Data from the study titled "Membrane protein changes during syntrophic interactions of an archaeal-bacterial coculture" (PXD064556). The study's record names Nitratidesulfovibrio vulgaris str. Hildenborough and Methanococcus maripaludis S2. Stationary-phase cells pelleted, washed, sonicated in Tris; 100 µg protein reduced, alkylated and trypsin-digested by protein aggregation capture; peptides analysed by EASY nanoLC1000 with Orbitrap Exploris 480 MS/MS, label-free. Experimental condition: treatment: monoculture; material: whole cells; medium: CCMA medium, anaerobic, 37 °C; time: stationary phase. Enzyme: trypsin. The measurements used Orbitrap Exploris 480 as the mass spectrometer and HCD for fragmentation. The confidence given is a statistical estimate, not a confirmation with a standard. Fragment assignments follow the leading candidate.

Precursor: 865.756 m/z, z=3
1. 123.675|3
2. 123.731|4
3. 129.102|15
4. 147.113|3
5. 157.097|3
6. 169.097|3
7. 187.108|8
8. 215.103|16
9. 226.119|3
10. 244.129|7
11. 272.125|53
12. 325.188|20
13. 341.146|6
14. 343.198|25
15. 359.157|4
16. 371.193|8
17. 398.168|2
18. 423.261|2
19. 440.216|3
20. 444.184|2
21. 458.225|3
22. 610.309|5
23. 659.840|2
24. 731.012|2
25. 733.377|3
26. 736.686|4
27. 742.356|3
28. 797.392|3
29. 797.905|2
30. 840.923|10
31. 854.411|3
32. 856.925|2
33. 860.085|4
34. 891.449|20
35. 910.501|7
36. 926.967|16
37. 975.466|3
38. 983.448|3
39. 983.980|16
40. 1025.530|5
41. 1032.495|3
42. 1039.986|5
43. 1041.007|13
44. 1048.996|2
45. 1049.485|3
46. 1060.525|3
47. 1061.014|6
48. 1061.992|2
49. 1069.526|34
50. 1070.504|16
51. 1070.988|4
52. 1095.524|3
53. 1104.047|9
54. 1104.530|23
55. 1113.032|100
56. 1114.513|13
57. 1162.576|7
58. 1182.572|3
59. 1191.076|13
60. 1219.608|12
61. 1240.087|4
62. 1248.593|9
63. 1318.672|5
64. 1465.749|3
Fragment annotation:
* 129.102 = y(1)-H2O
* 147.113 = y(1)
* 157.097 = int. GV
* 187.108 = a(2)
* 215.103 = b(2)
* 244.129 = a(3)
* 272.125 = b(3)
* 343.198 = a(4)
* 359.157 = int. DGVS
* 371.193 = b(4)
* 423.261 = y(3)
* 440.216 = b(5)-H2O
* 458.225 = b(5)
* 610.309 = y(10)(2+)
* 659.840 = y(11)(2+)
* 733.377 = y(12)(2+)
* 840.923 = y(14)(2+)
* 860.085 = precursor-NH3(3+)
* 891.449 = y(15)(2+)
* 910.501 = y(7)
* 926.967 = y(16)(2+)
* 975.466 = y(17)-NH3(2+)
* 983.980 = y(17)(2+)
* 1025.530 = y(8)
* 1032.495 = y(18)-NH3(2+)
* 1041.007 = y(18)(2+)
* 1060.525 = y(19)-H2O(2+)
* 1061.014 = y(19)-NH3(2+)
* 1069.526 = y(19)(2+)
* 1104.530 = y(20)-NH3(2+)
* 1113.032 = y(20)(2+)
* 1162.576 = y(9)
* 1182.572 = y(22)-NH3(2+)
* 1191.076 = y(22)(2+)
* 1219.608 = y(10)
* 1240.087 = y(23)-NH3(2+)
* 1248.593 = y(23)(2+)
* 1318.672 = y(11)
* 1465.749 = y(12)
Match: VDGVSGNNATSQFVGHDTTREYLK
Chance of being right: 99%
Competing matches: n/a
Monoisotopic mass: 2594.2361 Da
Matched intensity: 80%
Bond coverage: 18 of 23
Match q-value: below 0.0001
Protein: Small ribosomal subunit protein eS1 (rps3ae, Q6LZG0)
Taxon: Methanococcus maripaludis
Residues the ladder does not order: S11-Q12, T18-E21, Y22-L23